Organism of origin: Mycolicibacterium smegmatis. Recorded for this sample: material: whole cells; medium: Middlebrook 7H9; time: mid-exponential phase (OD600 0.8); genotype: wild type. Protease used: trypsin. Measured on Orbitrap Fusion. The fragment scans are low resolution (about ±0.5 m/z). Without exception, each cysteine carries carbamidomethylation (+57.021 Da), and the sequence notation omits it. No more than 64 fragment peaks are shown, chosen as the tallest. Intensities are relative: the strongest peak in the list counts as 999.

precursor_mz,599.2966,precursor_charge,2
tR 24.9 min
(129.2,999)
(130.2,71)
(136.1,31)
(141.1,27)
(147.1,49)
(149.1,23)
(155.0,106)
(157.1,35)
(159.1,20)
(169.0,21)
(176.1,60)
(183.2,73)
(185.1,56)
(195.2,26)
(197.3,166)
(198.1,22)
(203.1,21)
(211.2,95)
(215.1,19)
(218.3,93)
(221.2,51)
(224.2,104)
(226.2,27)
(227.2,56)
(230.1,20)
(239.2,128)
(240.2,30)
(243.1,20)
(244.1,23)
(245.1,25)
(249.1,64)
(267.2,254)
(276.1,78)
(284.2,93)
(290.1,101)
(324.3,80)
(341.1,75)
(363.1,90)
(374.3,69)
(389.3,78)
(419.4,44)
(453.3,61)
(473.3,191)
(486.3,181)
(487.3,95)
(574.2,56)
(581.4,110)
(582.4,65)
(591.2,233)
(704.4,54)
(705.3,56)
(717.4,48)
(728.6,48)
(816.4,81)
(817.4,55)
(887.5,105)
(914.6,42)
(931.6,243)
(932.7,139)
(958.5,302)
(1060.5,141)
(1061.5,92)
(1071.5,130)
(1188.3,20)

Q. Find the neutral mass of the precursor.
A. Result 1196.579 Da; calc: (m/z − 1.00728) × 2.

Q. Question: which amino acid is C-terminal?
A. That is arginine (R).

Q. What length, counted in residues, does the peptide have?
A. It contains 10 residues.

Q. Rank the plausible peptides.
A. HENLITAEDR
Estimated confidence: 0.99

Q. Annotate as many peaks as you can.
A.
b2+ 267.2
y8+ 931.6
y5+ 591.2
y4-NH3+ 473.3
y9+ 1060.5
y8+ 13C 932.7
a2+ 239.2
y2+ 290.1
y9+ 13C 1061.5
b3-H2O+ 363.1
b2-H2O+ 249.1
y5-NH3+ 574.2
y6+ 704.4
y1-H2O+ 157.1

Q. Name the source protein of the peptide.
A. Multifunctional fusion protein (cysNC, A0R241), residues 433 to 442.

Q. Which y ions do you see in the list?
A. y2, y5, y6, y8 and y9.

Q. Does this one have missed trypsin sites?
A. No missed cleavages.

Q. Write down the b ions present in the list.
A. b2.